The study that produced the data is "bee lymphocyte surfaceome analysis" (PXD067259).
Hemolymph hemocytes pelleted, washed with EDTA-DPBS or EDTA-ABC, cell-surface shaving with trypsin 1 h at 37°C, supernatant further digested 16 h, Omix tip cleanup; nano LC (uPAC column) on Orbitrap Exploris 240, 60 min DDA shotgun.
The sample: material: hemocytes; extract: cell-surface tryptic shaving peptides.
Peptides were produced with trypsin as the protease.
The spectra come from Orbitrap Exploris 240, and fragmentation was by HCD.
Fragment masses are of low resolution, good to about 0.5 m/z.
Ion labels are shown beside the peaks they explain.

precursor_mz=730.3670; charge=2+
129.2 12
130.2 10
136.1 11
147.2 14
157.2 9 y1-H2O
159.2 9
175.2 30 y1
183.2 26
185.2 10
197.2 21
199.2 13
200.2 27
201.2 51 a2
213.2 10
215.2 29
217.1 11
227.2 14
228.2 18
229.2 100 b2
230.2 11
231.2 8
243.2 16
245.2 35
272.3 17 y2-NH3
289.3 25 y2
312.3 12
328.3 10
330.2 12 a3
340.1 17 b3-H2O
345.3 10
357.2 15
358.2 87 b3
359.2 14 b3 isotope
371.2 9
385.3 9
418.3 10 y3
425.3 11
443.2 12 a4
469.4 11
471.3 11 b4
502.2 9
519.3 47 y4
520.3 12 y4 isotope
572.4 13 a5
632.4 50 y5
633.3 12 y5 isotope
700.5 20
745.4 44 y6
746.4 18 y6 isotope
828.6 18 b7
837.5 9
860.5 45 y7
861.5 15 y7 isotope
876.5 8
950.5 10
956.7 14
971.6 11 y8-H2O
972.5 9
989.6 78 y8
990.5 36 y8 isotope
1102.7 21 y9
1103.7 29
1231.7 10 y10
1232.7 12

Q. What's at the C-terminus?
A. Residue: arginine (R).

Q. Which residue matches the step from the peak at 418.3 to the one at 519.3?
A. The separation is 101.0, consistent with threonine (T) at residue mass 101.0.

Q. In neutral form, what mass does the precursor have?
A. Neutral mass: 1458.719 Da; formula: (m/z − 1.00728) × 2.

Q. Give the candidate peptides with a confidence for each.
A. LDEIEDLLTENR (0.99)

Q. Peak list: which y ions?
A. y1, y2, y3, y4, y5, y6, y7, y8, y9 and y10.

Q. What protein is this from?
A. Complex I-49kD (413891, A0A7M7IJJ4), residues 278 to 289.

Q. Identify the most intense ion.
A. The peak at m/z 229.2 belongs to b2, i.e. the first 2 residues (LD), charge 1+.